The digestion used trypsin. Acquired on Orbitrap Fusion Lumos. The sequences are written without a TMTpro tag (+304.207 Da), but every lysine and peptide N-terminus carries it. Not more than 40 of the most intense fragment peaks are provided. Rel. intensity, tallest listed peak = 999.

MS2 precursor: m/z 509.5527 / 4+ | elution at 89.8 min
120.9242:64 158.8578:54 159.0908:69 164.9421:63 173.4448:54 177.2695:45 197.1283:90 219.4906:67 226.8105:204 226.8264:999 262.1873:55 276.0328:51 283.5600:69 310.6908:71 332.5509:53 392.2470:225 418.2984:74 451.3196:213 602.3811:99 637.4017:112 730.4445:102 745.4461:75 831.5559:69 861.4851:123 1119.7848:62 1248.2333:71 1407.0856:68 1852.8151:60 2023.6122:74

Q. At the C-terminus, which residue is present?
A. Residue: lysine (K).

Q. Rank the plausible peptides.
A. SPIAGMPVLEVWK
Certainty: high

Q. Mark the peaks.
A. 159.09 (imm. W), 310.69 (y2-NH3++), 392.25 (b1), 451.32 (y1), 602.38 (b3), 637.40 (y2), 730.44 (b5), 861.49 (b6)

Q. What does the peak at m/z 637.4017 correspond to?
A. Peak m/z 637.4017 -> y2: the last 2 residues (WK), charge 1+.

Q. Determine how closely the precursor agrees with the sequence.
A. m/z (calc) = 509.5531; error = -0.8 ppm.

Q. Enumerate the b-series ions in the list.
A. b1, b3, b5 and b6.

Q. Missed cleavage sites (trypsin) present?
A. No, none.